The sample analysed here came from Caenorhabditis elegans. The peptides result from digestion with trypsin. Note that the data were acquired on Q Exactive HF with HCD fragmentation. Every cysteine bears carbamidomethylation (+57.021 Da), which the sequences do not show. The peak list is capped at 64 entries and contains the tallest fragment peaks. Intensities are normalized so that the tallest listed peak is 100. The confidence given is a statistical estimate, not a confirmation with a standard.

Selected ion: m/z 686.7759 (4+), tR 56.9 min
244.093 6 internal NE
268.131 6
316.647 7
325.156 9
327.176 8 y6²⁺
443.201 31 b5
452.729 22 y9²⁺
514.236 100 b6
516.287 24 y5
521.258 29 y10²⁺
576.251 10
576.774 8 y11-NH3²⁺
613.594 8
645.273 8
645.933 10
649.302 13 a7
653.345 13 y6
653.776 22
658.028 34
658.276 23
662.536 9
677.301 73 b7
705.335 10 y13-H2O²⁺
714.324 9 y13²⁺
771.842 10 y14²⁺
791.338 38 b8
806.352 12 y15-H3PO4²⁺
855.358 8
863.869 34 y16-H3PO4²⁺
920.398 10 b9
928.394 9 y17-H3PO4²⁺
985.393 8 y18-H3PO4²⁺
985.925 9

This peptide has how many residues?
Number of residues: 25.

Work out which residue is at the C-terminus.
The residue is arginine (R).

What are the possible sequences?
1. GRGGDAYNEDS(ph)DEEQHGGHHGQGVR (prob. 99%)

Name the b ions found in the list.
b5, b6, b7, b8 and b9.

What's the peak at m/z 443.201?
mz=443.201; ion=b5; description=the first 5 residues (GRGGD), charge 1+